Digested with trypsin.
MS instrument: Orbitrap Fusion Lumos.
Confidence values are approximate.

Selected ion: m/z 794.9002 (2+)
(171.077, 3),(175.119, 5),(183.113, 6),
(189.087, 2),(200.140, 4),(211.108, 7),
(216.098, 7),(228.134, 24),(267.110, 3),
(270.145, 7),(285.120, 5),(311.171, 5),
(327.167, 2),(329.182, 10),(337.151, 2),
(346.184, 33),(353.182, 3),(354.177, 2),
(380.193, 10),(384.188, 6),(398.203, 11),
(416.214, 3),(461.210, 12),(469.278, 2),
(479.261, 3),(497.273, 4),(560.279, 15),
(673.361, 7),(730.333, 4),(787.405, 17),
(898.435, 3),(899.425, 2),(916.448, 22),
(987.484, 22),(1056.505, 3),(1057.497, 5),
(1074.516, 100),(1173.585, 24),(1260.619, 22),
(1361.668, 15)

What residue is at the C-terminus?
Residue: arginine (R).

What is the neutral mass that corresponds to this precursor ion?
M = (m/z − 1.00728) × 2 = 1587.786 Da.

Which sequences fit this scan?
* LNTSVSAENIVDGNR | very strong

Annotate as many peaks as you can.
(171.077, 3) internal-TS-H2O,(175.119, 5) y1+,(183.113, 6) ?,
(189.087, 2) internal-TS,(200.140, 4) a2+,(211.108, 7) b2-NH3+,
(216.098, 7) internal-NT,(228.134, 24) b2+,(267.110, 3) ?,
(270.145, 7) ?,(285.120, 5) ?,(311.171, 5) b3-H2O+,
(327.167, 2) ?,(329.182, 10) b3+,(337.151, 2) ?,
(346.184, 33) y3+,(353.182, 3) ?,(354.177, 2) ?,
(380.193, 10) ?,(384.188, 6) ?,(398.203, 11) b4-H2O+,
(416.214, 3) b4+,(461.210, 12) y4+,(469.278, 2) ?,
(479.261, 3) ?,(497.273, 4) b5-H2O+,(560.279, 15) y5+,
(673.361, 7) ?,(730.333, 4) ?,(787.405, 17) y7+,
(898.435, 3) b9-H2O+,(899.425, 2) ?,(916.448, 22) ?,
(987.484, 22) y9+,(1056.505, 3) y10-H2O+,(1057.497, 5) y10-NH3+,
(1074.516, 100) y10+,(1173.585, 24) y11+,(1260.619, 22) y12+,
(1361.668, 15) y13+

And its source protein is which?
Actinin-like protein, putative (EHI_164440, C4M1S6), residues 6 to 20 (not unique: other genes encoding it, 1).

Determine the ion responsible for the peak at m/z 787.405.
That peak, m/z 787.405, is y7+: the last 7 residues (NIVDGNR), charge 1+.

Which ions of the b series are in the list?
b2, b3 and b4.

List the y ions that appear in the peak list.
y1, y3, y4, y5, y7, y9, y10, y11, y12 and y13.